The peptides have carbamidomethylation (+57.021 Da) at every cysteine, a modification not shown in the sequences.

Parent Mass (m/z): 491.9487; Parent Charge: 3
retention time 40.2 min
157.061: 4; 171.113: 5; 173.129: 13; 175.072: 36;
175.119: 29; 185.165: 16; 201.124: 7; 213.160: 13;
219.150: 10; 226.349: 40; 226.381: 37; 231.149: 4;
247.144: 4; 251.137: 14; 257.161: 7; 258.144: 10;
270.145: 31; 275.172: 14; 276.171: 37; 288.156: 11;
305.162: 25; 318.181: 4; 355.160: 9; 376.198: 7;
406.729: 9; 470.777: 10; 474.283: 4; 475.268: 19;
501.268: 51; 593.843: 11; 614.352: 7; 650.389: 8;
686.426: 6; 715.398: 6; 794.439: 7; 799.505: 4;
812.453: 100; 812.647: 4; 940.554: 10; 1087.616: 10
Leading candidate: SSLVFKPTLPEQK 99%
Mods: none; Mass error: +0.3 ppm; Matched intensity: 71%; Backbone bonds with an ion: 9 of 12; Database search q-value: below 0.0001; Order not shown by the fragments: P10-E11, Q12-K13
Ions assigned: 157.061 (b2-H2O), 173.129 (SL-CO internal), 175.072 (b2), 185.165 (LV-CO internal), 201.124 (SL internal), 213.160 (LV internal), 219.150 (VF-CO internal), 247.144 (VF internal), 251.137 (y4(2+)), 257.161 (y2-H2O), 258.144 (y2-NH3), 270.145 (b3-H2O), 275.172 (y2), 276.171 (FK internal), 288.156 (b3), 355.160 (PEQ internal), 406.729 (y7(2+)), 470.777 (y8(2+)), 501.268 (y4), 593.843 (y10(2+)), 614.352 (y5), 650.389 (y11(2+)), 715.398 (y6), 794.439 (y7-H2O), 812.453 (y7), 940.554 (y8), 1087.616 (y9)

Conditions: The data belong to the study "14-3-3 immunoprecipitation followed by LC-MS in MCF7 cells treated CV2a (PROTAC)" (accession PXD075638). The material is from Homo sapiens. Experimental condition: strain: MCF7; material: cells; extract: pan-14-3-3 immunoprecipitation. enzyme=trypsin. Acquisition details: instrument Orbitrap Exploris 480, fragmentation HCD.